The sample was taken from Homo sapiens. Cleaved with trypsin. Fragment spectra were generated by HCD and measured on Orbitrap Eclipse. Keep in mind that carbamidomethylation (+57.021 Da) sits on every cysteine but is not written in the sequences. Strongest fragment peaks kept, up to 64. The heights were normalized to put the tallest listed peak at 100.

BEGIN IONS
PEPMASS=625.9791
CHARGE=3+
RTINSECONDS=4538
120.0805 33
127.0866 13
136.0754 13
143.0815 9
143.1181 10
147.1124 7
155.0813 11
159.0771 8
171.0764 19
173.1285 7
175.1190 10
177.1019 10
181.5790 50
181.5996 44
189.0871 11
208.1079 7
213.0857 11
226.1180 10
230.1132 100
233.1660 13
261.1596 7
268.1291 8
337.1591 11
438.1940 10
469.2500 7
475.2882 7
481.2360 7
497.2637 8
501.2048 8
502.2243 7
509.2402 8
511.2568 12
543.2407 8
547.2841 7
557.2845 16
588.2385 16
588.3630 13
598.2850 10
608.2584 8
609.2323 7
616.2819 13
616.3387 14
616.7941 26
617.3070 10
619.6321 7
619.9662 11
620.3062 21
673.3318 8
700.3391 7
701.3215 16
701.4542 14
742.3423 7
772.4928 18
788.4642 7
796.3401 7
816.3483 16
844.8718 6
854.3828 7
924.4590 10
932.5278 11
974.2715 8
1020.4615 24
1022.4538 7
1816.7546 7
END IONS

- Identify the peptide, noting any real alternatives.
  GN(+0.98)RGDSIDQCALIQSIK (highly likely, 90%)

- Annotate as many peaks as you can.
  {"147.1124": "y1", "475.2882": "y4", "701.4542": "y6", "772.4928": "y7", "932.5278": "y8", "501.2048": "b5", "588.2385": "b6", "701.3215": "b7", "816.3483": "b8", "620.3062": "p-NH3 3+"}